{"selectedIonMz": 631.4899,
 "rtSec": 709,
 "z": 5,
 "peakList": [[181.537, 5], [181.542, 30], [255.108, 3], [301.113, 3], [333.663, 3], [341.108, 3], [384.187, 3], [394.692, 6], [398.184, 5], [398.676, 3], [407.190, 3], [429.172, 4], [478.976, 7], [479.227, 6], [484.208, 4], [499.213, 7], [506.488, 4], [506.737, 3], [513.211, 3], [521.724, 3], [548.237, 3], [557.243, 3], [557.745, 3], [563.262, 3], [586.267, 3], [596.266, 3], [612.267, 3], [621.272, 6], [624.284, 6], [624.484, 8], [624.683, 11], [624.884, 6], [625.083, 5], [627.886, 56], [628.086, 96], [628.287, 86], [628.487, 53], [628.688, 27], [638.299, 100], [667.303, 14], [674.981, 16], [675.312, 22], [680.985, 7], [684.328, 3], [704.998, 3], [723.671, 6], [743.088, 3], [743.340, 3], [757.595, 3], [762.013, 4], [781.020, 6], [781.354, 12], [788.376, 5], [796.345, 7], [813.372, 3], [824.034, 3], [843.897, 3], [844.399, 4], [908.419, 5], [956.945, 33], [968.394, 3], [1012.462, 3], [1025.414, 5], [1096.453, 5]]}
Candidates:
1) QGSKDPAEGDGAQPEETPRDGDKPEETQGK (90%)
PTMs: none
Chemical formula: C127H201N39O55
Matched intensity: 80%
Bond coverage: 10 of 29
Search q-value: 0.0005
Protein match: Neutral alpha-glucosidase AB (GANAB, Q14697)
Location: 188-217
Observed mass: 3152.413 Da
Annotated peaks:
ion	m/z
b3-H2O+	255.108
int. GDGA	301.113
b7-H2O++	333.663
b4-NH3+	384.187
y7++	394.692
b8-H2O++	398.184
b8-NH3++	398.676
b8++	407.190
b10-H2O++	484.208
b5-NH3+	499.213
b11-NH3++	513.211
b11++	521.724
b12-H2O++	548.237
b12++	557.243
b12++ M+1	557.745
b6-NH3+	596.266
b13-H2O++	612.267
b13++	621.272
precursor-H2O^5	627.886
precursor-NH3^5	628.086
precursor-NH3^5 M+1	628.287
precursor-NH3^5 M+2	628.487
precursor-NH3^5 M+3	628.688
y17+++	638.299
b7-NH3+	667.303
y18+++	680.985
b7+	684.328
y20+++	723.671
y21+++	762.013
y22+++	781.020
y22+++ M+1	781.354
y7+	788.376
b8-NH3+	796.345
b8+	813.372
y23+++	824.034
y15++	843.897
y15++ M+1	844.399
y16++	908.419
y17++	956.945
b10-NH3+	968.394
y18-NH3++	1012.462
b11-NH3+	1025.414
b12-NH3+	1096.453

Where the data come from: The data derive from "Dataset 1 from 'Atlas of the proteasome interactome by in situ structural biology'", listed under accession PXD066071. The sample comes from Homo sapiens. Experimental condition: treatment: in situ SDA crosslinking with UV; fraction: SEC fraction 7. The protease here was trypsin. The instrument was Orbitrap Eclipse.